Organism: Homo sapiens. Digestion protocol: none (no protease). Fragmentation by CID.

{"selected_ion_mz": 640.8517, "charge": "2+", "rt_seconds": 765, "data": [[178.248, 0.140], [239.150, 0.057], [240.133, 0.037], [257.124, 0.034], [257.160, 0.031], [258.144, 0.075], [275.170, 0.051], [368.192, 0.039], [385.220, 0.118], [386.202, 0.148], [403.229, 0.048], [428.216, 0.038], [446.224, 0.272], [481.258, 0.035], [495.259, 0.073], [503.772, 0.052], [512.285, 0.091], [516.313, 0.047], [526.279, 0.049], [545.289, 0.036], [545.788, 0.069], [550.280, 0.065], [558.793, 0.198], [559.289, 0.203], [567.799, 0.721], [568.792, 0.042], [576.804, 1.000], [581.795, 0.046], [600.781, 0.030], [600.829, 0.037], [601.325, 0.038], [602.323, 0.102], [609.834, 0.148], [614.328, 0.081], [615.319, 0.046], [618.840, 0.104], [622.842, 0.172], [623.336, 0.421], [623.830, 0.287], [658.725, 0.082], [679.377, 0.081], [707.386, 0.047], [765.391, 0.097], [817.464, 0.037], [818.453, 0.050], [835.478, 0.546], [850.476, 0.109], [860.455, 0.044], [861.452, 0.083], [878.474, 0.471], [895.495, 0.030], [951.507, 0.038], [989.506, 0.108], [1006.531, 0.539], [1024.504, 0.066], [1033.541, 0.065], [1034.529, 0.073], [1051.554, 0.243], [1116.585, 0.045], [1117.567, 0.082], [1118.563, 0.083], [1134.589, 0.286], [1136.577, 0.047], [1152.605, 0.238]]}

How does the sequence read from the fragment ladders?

For precursor m/z 640.8517 and charge 2+: neutral mass 1279.689 Da.

y ladder (C-terminus first), start = water + proton (19.018):
y2 275.170: +256.152 = possibly K + Q
y3 403.229: +128.059 = Q
y4 516.313: +113.084 = L/I
y5 679.377: +163.064 = Y
y6 835.478: +156.101 = R
y8 1051.554: +216.076 = possibly C + L/I, or D + T, or E + S
y9 1152.605: +101.051 = T
Gap between the last y ion and the whole peptide (MH+): 128.09 = K

b ions read from the N-terminal end; the starting point is a proton (1.007):
b? 446.224: +445.217 = a gap (residues unknown)
b? 602.323: +156.099 = R
b? 765.391: +163.068 = Y
b? 878.474: +113.083 = L/I
b? 1006.531: +128.057 = Q
b? 1134.589: +128.058 = Q
Last b -> MH+ - H2O (whole peptide): 128.10 = K

Together the steps give KT<216.076>RYLQQK, with each open stretch written as its mass. L stands for leucine or isoleucine, which have the same mass.

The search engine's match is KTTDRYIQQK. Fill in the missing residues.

TD accounts for the 216.076 gap (calc. 216.075).
Peptide mass: 1279.688 Da (calculated).

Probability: 99%
Ion assignments: 257.124 [internal-QQ] | 257.160 [y2-H2O] | 258.144 [y2-NH3] | 275.170 [y2] | 385.220 [y3-H2O] | 386.202 [y3-NH3] | 403.229 [y3] | 428.216 [b4-H2O] | 446.224 [b4] | 495.259 [b8-NH3++] | 503.772 [b8++] | 516.313 [y4] | 526.279 [y8++] | 558.793 [b9-H2O++] | 559.289 [b9-NH3++] | 567.799 [b9++] | 576.804 [y9++] | 602.323 [b5] | 679.377 [y5] | 765.391 [b6] | 818.453 [y6-NH3] | 835.478 [y6] | 850.476 [a7] | 860.455 [b7-H2O] | 861.452 [b7-NH3] | 878.474 [b7] | 989.506 [b8-NH3] | 1006.531 [b8] | 1033.541 [y8-H2O] | 1034.529 [y8-NH3] | 1051.554 [y8] | 1116.585 [b9-H2O] | 1117.567 [b9-NH3] | 1118.563 [b9-NH3 isotope] | 1134.589 [b9] | 1152.605 [y9]